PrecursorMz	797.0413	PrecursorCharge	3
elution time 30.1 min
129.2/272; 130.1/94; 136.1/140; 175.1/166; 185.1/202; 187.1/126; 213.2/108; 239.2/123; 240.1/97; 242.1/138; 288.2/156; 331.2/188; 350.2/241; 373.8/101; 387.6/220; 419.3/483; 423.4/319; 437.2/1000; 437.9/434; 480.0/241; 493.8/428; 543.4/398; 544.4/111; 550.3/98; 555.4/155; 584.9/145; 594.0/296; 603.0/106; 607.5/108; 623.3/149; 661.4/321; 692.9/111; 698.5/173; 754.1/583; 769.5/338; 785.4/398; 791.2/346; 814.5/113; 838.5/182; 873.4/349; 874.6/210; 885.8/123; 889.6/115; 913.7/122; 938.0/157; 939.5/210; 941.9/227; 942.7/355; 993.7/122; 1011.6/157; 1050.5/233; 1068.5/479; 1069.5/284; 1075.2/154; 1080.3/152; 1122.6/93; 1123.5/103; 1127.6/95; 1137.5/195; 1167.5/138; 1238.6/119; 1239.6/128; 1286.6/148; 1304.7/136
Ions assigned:
- 136.1: imm(Y)
- 175.1: y(1)
- 185.1: a(2)
- 213.2: b(2)
- 350.2: b(3)
- 419.3: y(3)-H2O
- 437.2: y(3)
- 493.8: b(9)++
- 543.4: b(10)++
- 550.3: b(5)
- 584.9: b(11)-H2O++
- 594.0: b(11)++
- 623.3: y(5)
- 661.4: b(12)++
- 791.2: p-H2O+++
- 838.5: y(7)
- 873.4: b(8)
- 874.6: b(8) iso1
- 939.5: y(8)
- 1011.6: y(18)-H2O++
- 1050.5: y(9)-H2O
- 1068.5: y(9)
- 1069.5: y(9) iso1
- 1286.6: y(11)-H2O
- 1304.7: y(11)
Candidate: VLHEAEGHIVTC[+31.9898]ETNTGEVYR
Confidence: probable
Modifications: dioxidation on C12
Elemental formula: C100H157N29O37S
Calculated monoisotopic mass: 2388.1016 Da
Error: +0.2 ppm
Matched intensity: 49%
Backbone bonds with an ion: 13 of 20
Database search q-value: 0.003
From protein: Small nuclear ribonucleoprotein Sm D3 (Snrpd3, P62320)
Organism: Mus musculus

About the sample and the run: organism=Mus musculus. Conditions of this sample: strain: TX1072 female embryonic stem cell line or derived clone; material: embryonic stem cell nuclear extract; extract: anti-FLAG immunoprecipitation, on-bead digest. The peptides result from digestion with trypsin. How were the spectra acquired? On Orbitrap Fusion, using HCD. MS2 resolution: low (0.5 m/z tolerance).